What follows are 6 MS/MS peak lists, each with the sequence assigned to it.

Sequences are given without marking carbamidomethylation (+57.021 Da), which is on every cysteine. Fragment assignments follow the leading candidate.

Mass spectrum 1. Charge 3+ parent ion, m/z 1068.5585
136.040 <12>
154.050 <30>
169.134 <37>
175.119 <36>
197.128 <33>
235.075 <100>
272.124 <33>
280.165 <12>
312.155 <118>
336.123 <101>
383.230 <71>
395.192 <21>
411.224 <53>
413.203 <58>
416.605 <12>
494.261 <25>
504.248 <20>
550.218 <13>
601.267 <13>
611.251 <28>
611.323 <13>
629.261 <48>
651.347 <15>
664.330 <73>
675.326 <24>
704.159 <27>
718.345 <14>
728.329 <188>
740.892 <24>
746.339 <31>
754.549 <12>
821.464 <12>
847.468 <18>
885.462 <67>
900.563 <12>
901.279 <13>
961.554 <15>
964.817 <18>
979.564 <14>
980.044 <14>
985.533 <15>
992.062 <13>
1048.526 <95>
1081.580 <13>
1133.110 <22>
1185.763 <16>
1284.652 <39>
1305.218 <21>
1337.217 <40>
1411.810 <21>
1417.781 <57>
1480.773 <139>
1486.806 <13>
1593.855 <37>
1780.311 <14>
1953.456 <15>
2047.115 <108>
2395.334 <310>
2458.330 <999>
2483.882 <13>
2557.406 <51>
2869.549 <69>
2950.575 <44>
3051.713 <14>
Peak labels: 175.119: y1, 675.326: y5, 885.462: y7, 1048.526: y8, 1284.652: y10, 1480.773: y12, 740.892: y12++, 1593.855: y13, 2047.115: y18, 2458.330: y22, 2557.406: y23, 235.075: b2, 336.123: b3, 746.339: b7, 611.323: y5-CH4SO, 821.464: y7-CH4SO, 272.124: b3-CH4SO, 629.261: b6-H2O, 728.329: b7-H2O, 718.345: a7, 169.134: internal PV-CO, 197.128: internal PV, 312.155: internal PVD, 411.224: internal PVDV, 413.203: internal TPVD
Best match: SM[+15.9949]TPVDVPVTNPAATILPVHVYPLPQQM[+15.9949]R [0.90]
Molecular formula: C143H231N37O42S2; Calculated mass: 3202.6519 Da; Backbone bonds with an ion: 12 of 28; Residues whose order the peaks leave open: S1-M2, P4-D6, P8-N11, P12-I16, P18-V19, H20-V21, P23-L24, P25-M28

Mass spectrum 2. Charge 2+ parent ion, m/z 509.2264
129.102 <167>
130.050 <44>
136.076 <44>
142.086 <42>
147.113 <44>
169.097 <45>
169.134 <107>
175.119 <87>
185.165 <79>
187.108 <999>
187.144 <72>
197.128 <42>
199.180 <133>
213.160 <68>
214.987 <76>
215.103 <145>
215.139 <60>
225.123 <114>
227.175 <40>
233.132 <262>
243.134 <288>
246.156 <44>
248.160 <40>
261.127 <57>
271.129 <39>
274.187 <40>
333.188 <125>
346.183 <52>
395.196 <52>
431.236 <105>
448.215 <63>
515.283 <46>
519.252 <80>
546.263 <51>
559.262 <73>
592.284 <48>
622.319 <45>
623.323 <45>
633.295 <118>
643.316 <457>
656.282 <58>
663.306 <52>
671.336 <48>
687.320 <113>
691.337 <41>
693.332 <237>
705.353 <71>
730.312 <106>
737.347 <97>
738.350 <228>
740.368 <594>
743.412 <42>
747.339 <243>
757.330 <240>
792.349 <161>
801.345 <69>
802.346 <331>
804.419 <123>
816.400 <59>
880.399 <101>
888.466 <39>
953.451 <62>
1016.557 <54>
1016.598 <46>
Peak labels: 175.119: y1, 346.183: y3, 656.282: y5, 757.330: y6, 261.127: b2, 592.284: y5-CH4SO, 693.332: y6-CH4SO, 197.128: b2-CH4SO, 233.132: a2, 136.076: immonium Y
Best match: M[+15.9949]ITM[+15.9949]YGNR [0.90]
Molecular formula: C41H68N12O14S2; Calculated mass: 1016.4419 Da; Backbone bonds with an ion: 4 of 7; Residues whose order the peaks leave open: M1-I2, M4-Y5, G6-N7

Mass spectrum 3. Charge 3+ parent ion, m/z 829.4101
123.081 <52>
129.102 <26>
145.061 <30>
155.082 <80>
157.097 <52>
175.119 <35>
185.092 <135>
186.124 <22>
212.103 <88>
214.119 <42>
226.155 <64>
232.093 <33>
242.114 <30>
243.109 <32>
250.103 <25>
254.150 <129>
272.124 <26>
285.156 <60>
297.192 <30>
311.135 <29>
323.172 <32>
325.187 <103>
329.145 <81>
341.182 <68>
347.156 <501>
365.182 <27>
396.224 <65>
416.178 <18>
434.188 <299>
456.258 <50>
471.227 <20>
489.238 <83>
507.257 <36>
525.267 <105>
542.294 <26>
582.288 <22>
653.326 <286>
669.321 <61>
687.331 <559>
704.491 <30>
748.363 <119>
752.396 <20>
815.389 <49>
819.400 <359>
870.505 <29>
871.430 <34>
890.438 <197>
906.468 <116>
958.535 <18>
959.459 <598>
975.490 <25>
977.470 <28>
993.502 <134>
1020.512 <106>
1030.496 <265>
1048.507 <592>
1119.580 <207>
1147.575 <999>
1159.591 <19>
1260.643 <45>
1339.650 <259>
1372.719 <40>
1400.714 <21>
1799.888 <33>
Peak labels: 250.103: y3, 347.156: y4, 434.188: y5, 687.331: y8, 815.389: y9, 1339.650: y15, 456.258: b4, 748.363: b6, 819.400: b7, 890.438: b8, 977.470: b9, 489.238: b9++, 1048.507: b10, 1147.575: b11, 1400.714: b14, 1799.888: b18, 145.061: y2-H2O, 232.093: y3-H2O, 329.145: y4-H2O, 416.178: y5-H2O, 669.321: y8-H2O, 959.459: b9-H2O, 1030.496: b10-H2O, 1020.512: a10, 1119.580: a11, 1372.719: a14, 129.102: internal GV-CO, 155.082: internal PG, 157.097: internal GV, 185.092: internal SP, 242.114: internal PSG, 254.150: internal VPG, 272.124: internal EAA, 325.187: internal AVPG, 341.182: internal PGVS, 396.224: internal PGVAA, 525.267: internal PGVAAE
Best match: RIADYEAASAVPGVAAEQPGVSPSGS [0.99]
Molecular formula: C106H168N30O39; Calculated mass: 2485.2085 Da; Backbone bonds with an ion: 13 of 25; Residues whose order the peaks leave open: R1-D4, Y5-E6, P12-V14, A15-E17, P19-V21, S24-S26

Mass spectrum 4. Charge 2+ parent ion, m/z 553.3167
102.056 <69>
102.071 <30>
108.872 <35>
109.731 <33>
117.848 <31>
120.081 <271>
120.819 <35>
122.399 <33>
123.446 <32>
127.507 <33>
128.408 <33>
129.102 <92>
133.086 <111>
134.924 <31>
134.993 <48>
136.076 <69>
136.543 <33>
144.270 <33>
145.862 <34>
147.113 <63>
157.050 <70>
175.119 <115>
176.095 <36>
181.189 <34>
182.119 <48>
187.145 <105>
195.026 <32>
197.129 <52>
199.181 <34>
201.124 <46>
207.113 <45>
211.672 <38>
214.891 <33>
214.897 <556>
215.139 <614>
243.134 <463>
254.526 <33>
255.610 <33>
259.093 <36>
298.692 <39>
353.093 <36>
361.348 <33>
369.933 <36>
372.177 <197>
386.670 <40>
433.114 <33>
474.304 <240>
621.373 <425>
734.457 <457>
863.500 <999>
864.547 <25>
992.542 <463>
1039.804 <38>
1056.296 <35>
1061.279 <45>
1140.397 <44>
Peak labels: 175.119: y1, 474.304: y4, 621.373: y5, 734.457: y6, 863.500: y7, 992.542: y8, 243.134: b2, 372.177: b3, 215.139: a2, 201.124: internal SI, 259.093: internal EE, 102.056: immonium E, 120.081: immonium F
Best match: IEELFSIVR [0.99]
Molecular formula: C51H84N12O15; Calculated mass: 1104.6179 Da; Backbone bonds with an ion: 6 of 8; Residues whose order the peaks leave open: S6-V8

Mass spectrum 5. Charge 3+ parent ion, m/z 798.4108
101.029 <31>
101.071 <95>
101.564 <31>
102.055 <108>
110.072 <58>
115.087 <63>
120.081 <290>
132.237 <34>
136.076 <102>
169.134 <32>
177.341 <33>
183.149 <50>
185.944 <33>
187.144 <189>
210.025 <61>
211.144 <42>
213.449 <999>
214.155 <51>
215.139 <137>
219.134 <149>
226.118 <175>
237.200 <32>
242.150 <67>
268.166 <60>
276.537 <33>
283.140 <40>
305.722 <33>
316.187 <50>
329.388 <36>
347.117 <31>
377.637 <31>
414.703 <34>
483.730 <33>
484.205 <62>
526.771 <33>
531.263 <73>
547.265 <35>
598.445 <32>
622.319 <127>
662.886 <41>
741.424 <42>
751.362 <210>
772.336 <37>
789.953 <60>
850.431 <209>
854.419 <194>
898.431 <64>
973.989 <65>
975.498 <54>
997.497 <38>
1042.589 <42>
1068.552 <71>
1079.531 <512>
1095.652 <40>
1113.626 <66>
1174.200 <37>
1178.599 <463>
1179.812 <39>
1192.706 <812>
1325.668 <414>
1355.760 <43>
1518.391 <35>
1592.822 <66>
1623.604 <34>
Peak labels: 219.134: y2, 1068.552: y10, 215.139: b2, 316.187: b3, 854.419: b7, 1079.531: b10, 1178.599: b11, 1325.668: b12, 1592.822: b15, 973.989: b18++, 531.263: b10-H2O++, 187.144: a2, 226.118: internal PGA, 268.166: internal PLG, 283.140: internal QPG, 484.205: internal PQEE, 622.319: internal PLGPQE, 101.071: immonium Q, 102.055: immonium E, 110.072: immonium H, 120.081: immonium F
Best match: TLTLCHQPGAVFPLGPQEEVLS [0.90]
Molecular formula: C107H169N27O33S; Calculated mass: 2392.2097 Da; Backbone bonds with an ion: 9 of 21; Residues whose order the peaks leave open: T1-L2, L4-Q7, P8-A10, P13-G15, P16-E18, E19-V20, L21-S22

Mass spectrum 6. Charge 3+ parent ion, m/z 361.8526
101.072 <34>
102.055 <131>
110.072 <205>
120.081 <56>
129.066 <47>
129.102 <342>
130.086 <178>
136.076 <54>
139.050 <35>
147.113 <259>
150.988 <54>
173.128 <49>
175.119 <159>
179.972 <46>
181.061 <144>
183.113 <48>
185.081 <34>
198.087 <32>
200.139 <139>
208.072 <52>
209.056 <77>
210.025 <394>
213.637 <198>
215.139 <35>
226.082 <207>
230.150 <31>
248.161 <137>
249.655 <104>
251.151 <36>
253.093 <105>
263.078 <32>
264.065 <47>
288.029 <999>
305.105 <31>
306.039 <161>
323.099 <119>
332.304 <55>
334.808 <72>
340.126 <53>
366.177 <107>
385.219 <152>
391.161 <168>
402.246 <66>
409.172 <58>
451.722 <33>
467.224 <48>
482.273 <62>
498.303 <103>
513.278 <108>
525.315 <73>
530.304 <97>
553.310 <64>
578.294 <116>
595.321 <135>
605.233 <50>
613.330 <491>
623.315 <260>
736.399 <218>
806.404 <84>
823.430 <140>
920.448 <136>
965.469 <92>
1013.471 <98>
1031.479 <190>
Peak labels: 147.113: y1, 248.161: y2, 498.303: y4, 249.655: y4++, 613.330: y5, 129.102: y1-H2O, 130.086: y1-NH3, 230.150: y2-H2O, 595.321: y5-H2O, 823.430: y7-NH3, 226.082: b2-H2O, 340.126: b3-H2O, 102.055: a1, 366.177: internal IDH, 467.224: internal DHIT, 110.072: immonium H
Best match: ENNIDHITK [0.99]
Molecular formula: C45H74N14O17; Calculated mass: 1082.5356 Da; Backbone bonds with an ion: 4 of 8; Residues whose order the peaks leave open: E1-I4, H6-I7

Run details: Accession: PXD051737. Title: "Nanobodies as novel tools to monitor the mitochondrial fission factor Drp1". In terms of species, the sample is from Homo sapiens. The protease used was trypsin. Spectrometer: Q Exactive HF. Fragments with a clear isotope pattern were recalculated as singly charged ions.